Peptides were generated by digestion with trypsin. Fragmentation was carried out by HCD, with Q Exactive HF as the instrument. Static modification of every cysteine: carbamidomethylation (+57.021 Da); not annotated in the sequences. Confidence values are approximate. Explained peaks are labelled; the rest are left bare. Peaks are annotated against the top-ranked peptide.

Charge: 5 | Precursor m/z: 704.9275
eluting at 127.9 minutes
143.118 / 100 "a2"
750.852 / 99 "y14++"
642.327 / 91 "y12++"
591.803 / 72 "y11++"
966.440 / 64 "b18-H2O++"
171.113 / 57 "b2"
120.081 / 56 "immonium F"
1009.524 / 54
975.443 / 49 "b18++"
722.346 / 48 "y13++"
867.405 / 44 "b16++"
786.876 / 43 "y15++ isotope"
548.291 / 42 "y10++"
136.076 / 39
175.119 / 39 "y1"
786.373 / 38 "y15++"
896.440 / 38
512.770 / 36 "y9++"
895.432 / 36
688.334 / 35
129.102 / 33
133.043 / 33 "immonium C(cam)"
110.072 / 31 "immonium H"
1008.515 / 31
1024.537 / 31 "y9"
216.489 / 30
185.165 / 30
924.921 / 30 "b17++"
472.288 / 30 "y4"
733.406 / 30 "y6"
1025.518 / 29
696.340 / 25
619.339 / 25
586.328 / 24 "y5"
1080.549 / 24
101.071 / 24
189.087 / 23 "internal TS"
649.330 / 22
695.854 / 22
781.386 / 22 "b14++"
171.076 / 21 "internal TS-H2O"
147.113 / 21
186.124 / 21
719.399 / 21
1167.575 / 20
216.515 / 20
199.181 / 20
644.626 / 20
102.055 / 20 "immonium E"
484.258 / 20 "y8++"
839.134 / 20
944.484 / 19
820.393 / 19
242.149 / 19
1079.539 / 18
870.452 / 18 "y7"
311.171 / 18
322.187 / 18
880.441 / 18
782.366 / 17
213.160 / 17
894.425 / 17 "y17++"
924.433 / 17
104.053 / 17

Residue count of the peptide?
Its length is 33 residues.

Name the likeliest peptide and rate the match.
GLTEGLHGFHVHEFGDN[Deamidated]TAGCTSAGPHFNPLSR
Match probability: 0.95

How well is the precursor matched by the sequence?
Error -0.1 ppm vs. calculated m/z 704.9276.

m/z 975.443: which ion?
Assignment for m/z 975.443: b18++, i.e. the first 18 residues (GLTEGLHGFHVHEFGDNT), charge 2+.